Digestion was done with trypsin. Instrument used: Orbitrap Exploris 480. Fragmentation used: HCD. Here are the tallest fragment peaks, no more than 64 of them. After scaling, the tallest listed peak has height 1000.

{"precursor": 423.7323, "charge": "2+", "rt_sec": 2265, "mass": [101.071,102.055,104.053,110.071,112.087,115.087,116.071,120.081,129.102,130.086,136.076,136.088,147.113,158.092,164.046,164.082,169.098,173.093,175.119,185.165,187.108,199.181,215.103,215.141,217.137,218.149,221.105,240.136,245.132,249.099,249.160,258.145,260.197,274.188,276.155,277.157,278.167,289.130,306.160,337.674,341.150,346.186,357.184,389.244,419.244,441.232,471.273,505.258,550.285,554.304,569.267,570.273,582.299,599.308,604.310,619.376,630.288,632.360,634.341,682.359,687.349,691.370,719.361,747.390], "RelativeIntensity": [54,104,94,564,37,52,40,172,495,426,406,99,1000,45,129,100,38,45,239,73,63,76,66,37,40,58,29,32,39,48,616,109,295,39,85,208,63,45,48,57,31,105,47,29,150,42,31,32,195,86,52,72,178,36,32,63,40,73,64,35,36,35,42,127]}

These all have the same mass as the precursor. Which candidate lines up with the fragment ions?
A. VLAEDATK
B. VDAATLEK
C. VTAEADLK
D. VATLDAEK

B
Matched ions (b and y): 3 for A, 6 for B, 3 for C and 3 for D.

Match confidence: strong
Fragment annotation: 102.055 = imm E; 129.102 = y1-H2O; 130.086 = y1-NH3; 147.113 = y1; 187.108 = a2; 215.103 = b2; 258.145 = a3; 276.155 = y2; 389.244 = y3; 632.360 = y6; 747.390 = y7